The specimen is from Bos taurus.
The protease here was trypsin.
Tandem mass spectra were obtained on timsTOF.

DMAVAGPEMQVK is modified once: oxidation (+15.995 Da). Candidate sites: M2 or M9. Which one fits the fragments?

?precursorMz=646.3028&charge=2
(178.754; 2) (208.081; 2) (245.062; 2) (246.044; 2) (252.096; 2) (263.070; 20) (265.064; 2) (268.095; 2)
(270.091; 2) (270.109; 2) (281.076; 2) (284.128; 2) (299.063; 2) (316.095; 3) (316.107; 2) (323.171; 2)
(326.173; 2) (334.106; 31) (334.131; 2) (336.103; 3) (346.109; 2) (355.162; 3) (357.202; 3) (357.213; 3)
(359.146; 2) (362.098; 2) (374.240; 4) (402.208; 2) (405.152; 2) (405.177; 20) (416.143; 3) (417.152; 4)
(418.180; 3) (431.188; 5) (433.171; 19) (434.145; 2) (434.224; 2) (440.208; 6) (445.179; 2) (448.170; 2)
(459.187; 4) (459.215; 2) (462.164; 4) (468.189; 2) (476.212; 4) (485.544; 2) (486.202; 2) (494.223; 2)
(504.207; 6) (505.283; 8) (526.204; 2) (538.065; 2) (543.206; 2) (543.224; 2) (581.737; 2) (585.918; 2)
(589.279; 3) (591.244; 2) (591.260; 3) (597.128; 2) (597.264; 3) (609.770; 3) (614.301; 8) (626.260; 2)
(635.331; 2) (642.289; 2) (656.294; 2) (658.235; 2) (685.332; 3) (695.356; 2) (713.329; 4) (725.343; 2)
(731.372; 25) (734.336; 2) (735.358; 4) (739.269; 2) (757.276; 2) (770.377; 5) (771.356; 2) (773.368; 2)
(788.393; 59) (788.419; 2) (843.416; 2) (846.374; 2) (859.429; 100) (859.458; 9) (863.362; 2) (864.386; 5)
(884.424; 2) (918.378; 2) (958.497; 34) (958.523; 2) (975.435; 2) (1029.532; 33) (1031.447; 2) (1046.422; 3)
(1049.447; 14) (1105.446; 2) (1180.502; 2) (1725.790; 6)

The modification is on M2: DM[Oxidation]AVAGPEMQVK. y7 at 788.393, y8 at 859.429 and y9 at 958.497 will fit M2 but will not fit M9.

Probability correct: 99%
Assigned peaks:
374.24 → y3
505.28 → y4
731.37 → y6
788.39 → y7
859.43 → y8
958.50 → y9
1029.53 → y10
263.07 → b2
334.11 → b3
433.17 → b4
504.21 → b5
918.38 → b9
1046.42 → b10
357.21 → y3-17
770.38 → y7-18
771.36 → y7-17
245.06 → b2-18
270.11 → b3-64
316.10 → b3-18
440.21 → b5-64
486.20 → b5-18
543.22 → b6-18
405.18 → a4
476.21 → a5
614.30 → p-64^2+
355.16 → int AGPE